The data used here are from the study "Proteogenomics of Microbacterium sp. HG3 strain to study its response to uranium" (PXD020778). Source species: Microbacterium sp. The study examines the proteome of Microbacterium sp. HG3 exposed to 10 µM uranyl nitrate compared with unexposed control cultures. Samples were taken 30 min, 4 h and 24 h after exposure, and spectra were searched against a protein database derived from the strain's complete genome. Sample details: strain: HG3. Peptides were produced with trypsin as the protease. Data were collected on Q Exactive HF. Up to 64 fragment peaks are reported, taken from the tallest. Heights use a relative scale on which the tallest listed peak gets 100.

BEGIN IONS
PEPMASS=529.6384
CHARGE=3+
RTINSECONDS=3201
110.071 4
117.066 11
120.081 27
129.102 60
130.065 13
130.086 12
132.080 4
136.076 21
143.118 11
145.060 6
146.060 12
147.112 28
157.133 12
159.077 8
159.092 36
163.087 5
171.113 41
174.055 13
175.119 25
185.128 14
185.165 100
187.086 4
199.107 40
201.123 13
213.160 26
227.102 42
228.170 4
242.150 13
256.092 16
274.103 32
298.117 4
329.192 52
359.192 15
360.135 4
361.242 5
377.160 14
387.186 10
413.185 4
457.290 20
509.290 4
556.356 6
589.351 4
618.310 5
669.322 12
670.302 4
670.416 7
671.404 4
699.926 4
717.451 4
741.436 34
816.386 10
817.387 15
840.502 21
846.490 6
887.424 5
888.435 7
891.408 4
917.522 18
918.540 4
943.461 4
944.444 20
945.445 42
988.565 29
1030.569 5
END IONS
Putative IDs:
  VIASDIAAEKLDTLK [0.99]
PTMs: none
Error: +0.4 ppm
Cleavages seen: 8 of 14
Precursor neutral mass: 1585.893 Da
Order not shown by the fragments: V1-I2, A3-I6, L11-D12, T13-L14
Peak labels: y1-H2O at 129.10, y1-NH3 at 130.09, y1 at 147.11, a2 at 185.17, b2 at 213.16, int(ASD-H2O) at 256.09, int(ASD) at 274.10, y3 at 361.24, int(IASD) at 387.19, y5 at 589.35, y6 at 717.45, y7 at 846.49, y8 at 917.52, y9 at 988.57